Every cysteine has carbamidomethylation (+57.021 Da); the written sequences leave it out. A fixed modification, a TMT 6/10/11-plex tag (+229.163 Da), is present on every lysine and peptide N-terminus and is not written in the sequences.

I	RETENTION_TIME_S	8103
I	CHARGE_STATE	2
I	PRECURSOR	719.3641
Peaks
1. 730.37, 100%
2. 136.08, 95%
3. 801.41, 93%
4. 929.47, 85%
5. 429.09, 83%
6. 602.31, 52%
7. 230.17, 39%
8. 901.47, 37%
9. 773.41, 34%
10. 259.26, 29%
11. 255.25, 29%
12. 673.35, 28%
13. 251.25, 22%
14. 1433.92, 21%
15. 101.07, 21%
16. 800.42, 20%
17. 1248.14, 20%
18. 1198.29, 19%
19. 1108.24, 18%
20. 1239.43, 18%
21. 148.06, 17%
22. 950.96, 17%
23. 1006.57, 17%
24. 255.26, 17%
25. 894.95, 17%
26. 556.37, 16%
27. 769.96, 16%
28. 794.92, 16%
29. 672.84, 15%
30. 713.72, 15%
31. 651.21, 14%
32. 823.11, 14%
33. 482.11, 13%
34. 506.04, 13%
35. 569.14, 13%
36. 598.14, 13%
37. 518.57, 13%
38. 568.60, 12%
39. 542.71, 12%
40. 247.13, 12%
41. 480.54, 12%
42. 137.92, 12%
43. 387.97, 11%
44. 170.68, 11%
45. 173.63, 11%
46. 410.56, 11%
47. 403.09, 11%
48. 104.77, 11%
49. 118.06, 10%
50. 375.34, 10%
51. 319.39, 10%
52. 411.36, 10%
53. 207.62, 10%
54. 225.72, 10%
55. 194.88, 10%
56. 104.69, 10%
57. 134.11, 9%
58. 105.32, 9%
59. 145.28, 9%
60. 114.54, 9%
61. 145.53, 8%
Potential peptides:
#1 WGEAGAQYVVE: 99%
Modified residues: only the fixed ones
Chemical formula: C63[13C]4H97N14[15N]O20
Calculated monoisotopic mass: 1436.7139 Da
Precursor error: -0.2 ppm
Share of listed intensity explained: 45%
Protein: Glyceraldehyde-3-phosphate dehydrogenase (A0A3Q2G876)
Taxon: Cyprinodon variegatus
Measured neutral mass: 1436.714 Da
Specificity: one end was not made by the enzyme
Stretches of unproven order: W1-E3, Y8-V9
Fragment matches: {"101.07": "immonium Q", "136.08": "immonium Y", "148.06": "y1", "230.17": "tag ion", "247.13": "y2", "602.31": "b3", "673.35": "b4", "730.37": "b5", "773.41": "a6", "801.41": "b6", "901.47": "a7", "929.47": "b7"}

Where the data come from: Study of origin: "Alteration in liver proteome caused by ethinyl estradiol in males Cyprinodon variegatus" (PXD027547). Sample origin: Cyprinodon variegatus. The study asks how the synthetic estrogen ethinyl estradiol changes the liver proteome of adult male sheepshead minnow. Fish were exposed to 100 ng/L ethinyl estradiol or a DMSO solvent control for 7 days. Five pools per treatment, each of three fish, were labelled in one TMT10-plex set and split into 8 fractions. Sample conditions: run type: fraction series; material: liver; sex: male; TMT mix: 5 ethinyl estradiol 100 ng/L pools and 5 solvent control (DMSO) pools; time: 7 days exposure. The protein sample was treated with trypsin for digestion. Instrument for these spectra: LTQ Orbitrap Elite.